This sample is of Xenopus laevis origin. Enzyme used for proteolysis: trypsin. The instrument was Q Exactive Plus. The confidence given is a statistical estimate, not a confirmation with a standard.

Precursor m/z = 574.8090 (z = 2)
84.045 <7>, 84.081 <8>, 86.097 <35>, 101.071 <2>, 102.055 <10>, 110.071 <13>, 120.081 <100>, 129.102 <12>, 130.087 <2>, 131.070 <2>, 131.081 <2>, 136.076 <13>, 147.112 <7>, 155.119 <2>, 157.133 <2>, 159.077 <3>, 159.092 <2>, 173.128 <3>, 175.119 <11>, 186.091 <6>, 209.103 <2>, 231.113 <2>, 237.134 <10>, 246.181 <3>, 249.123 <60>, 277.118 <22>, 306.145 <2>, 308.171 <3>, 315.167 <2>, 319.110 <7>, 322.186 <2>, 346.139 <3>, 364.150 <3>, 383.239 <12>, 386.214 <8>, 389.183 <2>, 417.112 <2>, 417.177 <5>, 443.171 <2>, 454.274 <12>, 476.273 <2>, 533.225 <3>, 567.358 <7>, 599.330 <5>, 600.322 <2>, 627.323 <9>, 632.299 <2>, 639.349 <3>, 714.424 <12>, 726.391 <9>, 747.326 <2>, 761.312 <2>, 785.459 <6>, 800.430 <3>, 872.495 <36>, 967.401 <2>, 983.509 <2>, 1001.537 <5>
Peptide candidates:
- FESAFLAHVK	0.99
Elemental formula: C55H81N13O14
Calculated monoisotopic mass: 1147.6026 Da
Matched intensity: 78%
Bond coverage: 9 of 9
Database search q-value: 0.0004
Precursor neutral mass: 1147.603 Da
Assignments: 84.045: E-18 immonium, 84.081: K-17 immonium, 86.097: L/I immonium, 102.055: E immonium, 110.071: H immonium, 120.081: F immonium, 129.102: y1-18, 130.087: y1-17, 131.081: int SA-28, 147.112: y1, 159.077: int SA, 209.103: int AH, 237.134: int HV, 246.181: y2, 249.123: a2, 277.118: b2, 306.145: int SAF, 308.171: int AHV, 322.186: int LAH, 346.139: b3-18, 364.150: b3, 383.239: y3, 417.177: b4-18, 454.274: y4, 567.358: y5, 714.424: y6, 785.459: y7, 872.495: y8, 1001.537: y9